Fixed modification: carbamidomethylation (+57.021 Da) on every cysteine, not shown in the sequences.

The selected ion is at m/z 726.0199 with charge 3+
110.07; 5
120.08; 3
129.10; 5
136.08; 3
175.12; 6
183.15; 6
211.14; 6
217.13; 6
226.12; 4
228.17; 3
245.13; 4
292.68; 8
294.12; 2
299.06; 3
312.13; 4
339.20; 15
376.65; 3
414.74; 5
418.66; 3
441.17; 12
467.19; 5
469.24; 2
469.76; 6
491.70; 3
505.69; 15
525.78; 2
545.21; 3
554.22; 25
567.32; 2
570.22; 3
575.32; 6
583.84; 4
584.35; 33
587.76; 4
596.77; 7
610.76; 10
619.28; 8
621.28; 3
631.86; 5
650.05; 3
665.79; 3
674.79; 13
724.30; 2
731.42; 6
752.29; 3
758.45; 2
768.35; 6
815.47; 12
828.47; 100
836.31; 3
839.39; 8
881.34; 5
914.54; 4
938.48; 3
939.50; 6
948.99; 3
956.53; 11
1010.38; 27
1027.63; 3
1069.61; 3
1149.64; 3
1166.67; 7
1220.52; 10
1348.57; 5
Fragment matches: y1 +R at 175.12 | y5 at 584.35 | y5++ at 292.68 | y6 +F at 731.42 | y7 +P at 828.47 | y7++ at 414.74 | y8 +Q at 956.53 | y9 +L at 1069.61 | y10 +P at 1166.67 | y10++ at 583.84 | b3 +SSH at 312.13 | b4 +E at 441.17 | b7 +SSH at 752.29 | b7++ at 376.65 | b8 +E at 881.34 | b9 +E at 1010.38 | b9++ at 505.69 | b10++ +P at 554.22 | b11 +L at 1220.52 | b11++ at 610.76 | b12 +Q at 1348.57 | b12++ at 674.79 | y5-NH3 at 567.32 | y8-NH3 at 939.50 | y10-NH3 at 1149.64 | y10-NH3++ at 575.32 | b3-H2O at 294.12 | b10-H2O++ at 545.21 | b12-H2O++ at 665.79 | a7 at 724.30 | int. PL-CO at 183.15 | int. PL at 211.14 | int. PF-CO at 217.13 | int. QP at 226.12 | int. PF at 245.13 | int. PLQ at 339.20 | H immonium at 110.07 | F immonium at 120.08
Best match: SSHESSHEEPLQPFPQLAR, 99%
Theoretical neutral mass: 2175.0345 Da
Precursor mass error: +1.6 ppm
Explained intensity: 78%
Cleavages seen: 11 of 18
Protein match: Protein phosphatase Slingshot homolog 3 (SSH3, Q8TE77)
Species: Homo sapiens

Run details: Sample from Homo sapiens. Precursors were fragmented using HCD.